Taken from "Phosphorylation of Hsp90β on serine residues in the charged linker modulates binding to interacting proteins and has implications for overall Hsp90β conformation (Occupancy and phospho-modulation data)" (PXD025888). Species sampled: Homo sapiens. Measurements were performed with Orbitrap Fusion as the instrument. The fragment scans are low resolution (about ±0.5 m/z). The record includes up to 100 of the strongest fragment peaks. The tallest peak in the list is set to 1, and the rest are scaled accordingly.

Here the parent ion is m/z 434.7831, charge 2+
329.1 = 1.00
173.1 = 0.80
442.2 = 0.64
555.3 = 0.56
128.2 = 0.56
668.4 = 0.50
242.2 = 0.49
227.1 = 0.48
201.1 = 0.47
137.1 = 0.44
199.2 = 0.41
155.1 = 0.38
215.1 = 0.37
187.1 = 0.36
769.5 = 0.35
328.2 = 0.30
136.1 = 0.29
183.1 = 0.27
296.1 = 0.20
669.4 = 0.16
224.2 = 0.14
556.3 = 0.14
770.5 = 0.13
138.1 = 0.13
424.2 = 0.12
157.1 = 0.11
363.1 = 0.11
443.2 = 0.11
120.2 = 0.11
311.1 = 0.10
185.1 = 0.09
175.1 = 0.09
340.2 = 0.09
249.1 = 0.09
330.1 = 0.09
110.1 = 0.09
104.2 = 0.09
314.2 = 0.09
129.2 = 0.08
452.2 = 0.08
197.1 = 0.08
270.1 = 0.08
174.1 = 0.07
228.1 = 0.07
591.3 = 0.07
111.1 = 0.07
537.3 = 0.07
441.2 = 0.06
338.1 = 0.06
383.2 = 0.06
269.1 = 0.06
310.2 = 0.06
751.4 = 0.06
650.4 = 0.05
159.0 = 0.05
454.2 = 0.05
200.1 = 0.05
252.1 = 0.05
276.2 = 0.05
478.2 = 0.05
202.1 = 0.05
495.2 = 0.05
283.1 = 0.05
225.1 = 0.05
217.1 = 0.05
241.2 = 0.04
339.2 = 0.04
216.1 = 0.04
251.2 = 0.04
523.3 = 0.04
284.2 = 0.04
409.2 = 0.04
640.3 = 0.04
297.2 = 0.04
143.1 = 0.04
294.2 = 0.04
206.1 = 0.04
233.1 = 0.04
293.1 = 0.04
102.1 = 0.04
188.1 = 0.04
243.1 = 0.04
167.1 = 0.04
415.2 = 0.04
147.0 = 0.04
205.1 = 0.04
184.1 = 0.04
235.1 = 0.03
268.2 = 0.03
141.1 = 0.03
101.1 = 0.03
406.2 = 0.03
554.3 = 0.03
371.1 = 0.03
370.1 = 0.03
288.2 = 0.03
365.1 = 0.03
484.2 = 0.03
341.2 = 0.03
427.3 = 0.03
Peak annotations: 329.1: y3; 173.1: a2; 442.2: y4; 555.3: y5; 668.4: y6; 242.2: y2; 201.1: b2; 137.1: y1-H2O; 155.1: y1; 769.5: y7; 183.1: b2-H2O; 296.1: b3-H2O; 669.4: y6 iso1; 224.2: y2-H2O; 556.3: y5 iso1; 770.5: y7 iso1; 424.2: y4-H2O; 443.2: y4 iso1; 311.1: y3-H2O; 314.2: b3; 537.3: y5-H2O; 751.4: y7-H2O; 650.4: y6-H2O; 427.3: b4
Leading candidate: VTLLLSSK(+8), probability 99%
PTMs: a heavy SILAC label on K8
Chemical formula: C33[13C]6H73N7[15N]2O12
Theoretical neutral mass: 867.5521 Da
Intensity explained: 53%
Species: Homo sapiens
Order not fixed by the main ion series: none